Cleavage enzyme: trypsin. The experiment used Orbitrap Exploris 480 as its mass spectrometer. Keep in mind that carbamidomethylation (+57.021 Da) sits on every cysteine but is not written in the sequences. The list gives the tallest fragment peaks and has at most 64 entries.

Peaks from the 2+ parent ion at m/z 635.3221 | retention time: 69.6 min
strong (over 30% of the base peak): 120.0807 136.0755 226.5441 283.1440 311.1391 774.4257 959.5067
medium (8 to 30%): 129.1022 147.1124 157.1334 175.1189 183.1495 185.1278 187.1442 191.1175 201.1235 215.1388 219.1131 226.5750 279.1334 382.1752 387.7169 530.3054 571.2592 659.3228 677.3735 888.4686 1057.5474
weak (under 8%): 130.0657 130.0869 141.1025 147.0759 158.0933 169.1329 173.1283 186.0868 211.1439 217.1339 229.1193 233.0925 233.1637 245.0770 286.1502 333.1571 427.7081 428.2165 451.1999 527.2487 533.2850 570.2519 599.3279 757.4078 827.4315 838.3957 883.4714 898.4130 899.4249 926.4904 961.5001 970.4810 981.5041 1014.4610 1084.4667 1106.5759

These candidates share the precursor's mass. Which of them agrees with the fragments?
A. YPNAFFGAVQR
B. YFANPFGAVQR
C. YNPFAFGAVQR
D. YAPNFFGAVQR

Option: B; peptide: YFANPFGAVQR. Number of matched b and y ions: 4 for A, 10 for B, 4 for C and 4 for D.

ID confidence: 0.99
Ion assignments: {"y1 +R": 175.1189, "y5": 530.3054, "y6 +F": 677.3735, "y7 +P": 774.4257, "y7++": 387.7169, "y8 +N": 888.4686, "y9 +A": 959.5067, "y10 +F": 1106.5759, "b2 +YF": 311.1391, "b3 +A": 382.1752, "y1-NH3": 158.0933, "y2-NH3": 286.1502, "a2": 283.1440, "int AN": 186.0868, "int FA-CO": 191.1175, "int FA": 219.1131, "int FAN": 333.1571, "imm. F": 120.0807, "imm. Y": 136.0755}